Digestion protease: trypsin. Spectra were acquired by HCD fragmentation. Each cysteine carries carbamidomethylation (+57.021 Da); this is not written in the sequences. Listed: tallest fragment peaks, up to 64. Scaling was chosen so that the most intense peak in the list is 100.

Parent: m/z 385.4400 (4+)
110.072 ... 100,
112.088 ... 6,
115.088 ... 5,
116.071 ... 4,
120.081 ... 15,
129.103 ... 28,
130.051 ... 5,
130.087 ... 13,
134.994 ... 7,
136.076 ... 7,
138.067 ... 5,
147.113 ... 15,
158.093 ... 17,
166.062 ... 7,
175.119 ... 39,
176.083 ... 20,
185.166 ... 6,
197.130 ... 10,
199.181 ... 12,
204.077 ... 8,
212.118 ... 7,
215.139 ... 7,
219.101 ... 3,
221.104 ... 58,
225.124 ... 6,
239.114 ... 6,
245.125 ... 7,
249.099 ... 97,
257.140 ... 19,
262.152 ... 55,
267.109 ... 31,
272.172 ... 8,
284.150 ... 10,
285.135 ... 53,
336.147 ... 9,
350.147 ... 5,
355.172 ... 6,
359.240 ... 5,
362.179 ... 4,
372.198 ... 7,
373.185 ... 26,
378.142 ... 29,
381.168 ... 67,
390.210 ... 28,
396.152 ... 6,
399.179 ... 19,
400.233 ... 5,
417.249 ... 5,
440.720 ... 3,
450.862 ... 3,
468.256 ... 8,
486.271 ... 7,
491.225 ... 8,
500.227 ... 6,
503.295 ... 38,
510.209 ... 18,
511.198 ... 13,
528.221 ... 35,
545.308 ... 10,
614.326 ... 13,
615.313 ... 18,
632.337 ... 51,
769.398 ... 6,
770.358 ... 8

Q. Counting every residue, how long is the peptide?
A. Its length is 12 residues.

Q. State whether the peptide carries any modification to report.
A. No reportable modification.

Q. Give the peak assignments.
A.
175.119 → y1
262.152 → y2
390.210 → y3
503.295 → y4
632.337 → y5
769.398 → y6
257.140 → y6(3+)
285.135 → b2
399.179 → b3
528.221 → b4
158.093 → y1-NH3
245.125 → y2-NH3
372.198 → y3-H2O
373.185 → y3-NH3
486.271 → y4-NH3
614.326 → y5-H2O
615.313 → y5-NH3
440.720 → y7-H2O(2+)
381.168 → b3-H2O
510.209 → b4-H2O
511.198 → b4-NH3
500.227 → a4
239.114 → internal-EH-CO
249.099 → internal-EH-H2O
267.109 → internal-EH
378.142 → internal-EHE-H2O
396.152 → internal-EHE
110.072 → H immonium
112.088 → R-NH3 immonium
120.081 → F immonium

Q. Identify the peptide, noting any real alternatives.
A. HFNELEHELQSR
P(correct): 0.99

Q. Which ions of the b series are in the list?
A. b2, b3 and b4.

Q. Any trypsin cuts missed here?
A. Missed cleavages: none.

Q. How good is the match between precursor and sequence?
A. Using the theoretical m/z of 385.4391, one obtains an error of +2.3 ppm.